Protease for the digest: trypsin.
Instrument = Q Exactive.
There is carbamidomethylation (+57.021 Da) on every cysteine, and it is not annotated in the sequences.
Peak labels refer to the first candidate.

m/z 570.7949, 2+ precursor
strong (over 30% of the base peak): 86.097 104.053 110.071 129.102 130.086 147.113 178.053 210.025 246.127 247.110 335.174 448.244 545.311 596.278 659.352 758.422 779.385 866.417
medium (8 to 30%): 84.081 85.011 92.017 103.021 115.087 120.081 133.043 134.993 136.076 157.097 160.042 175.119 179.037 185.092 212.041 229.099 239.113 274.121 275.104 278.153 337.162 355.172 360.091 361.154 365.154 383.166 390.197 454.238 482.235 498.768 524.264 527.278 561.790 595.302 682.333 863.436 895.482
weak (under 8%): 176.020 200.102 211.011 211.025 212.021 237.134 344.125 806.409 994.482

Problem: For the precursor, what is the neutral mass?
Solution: Neutral mass: 1139.575 Da; formula: (m/z − 1.00728) × 2.

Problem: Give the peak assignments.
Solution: imm. K-17 = 84.081, imm. L/I = 86.097, imm. M = 104.053, imm. H = 110.071, y1-18 = 129.102, y1-17 = 130.086, y1 = 147.113, internal HV = 237.134, internal TH = 239.113, y2 = 278.153, y3 = 335.174, a4 = 355.172, b4-18 = 365.154, b4 = 383.166, y8^2+ = 448.244, a5 = 454.238, b5 = 482.235, y9^2+ = 498.768, y10^2+ = 527.278, y5 = 545.311, p-18^2+ = 561.790, b6 = 596.278, y6 = 659.352, y7 = 758.422, b8 = 806.409, b9 = 863.436, y8 = 895.482, b10 = 994.482

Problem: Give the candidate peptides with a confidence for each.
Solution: SGTHVNPLGMK - confident, 99%

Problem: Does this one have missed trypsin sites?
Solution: No, none.

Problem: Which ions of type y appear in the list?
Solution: y1, y2, y3, y5, y6, y7, y8, y9 and y10.

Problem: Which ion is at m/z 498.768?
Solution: m/z: 498.768 | Ion: y9^2+ | Description: the last 9 residues (THVNPLGMK), charge 2+

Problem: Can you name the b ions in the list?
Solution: b4, b5, b6, b8, b9 and b10.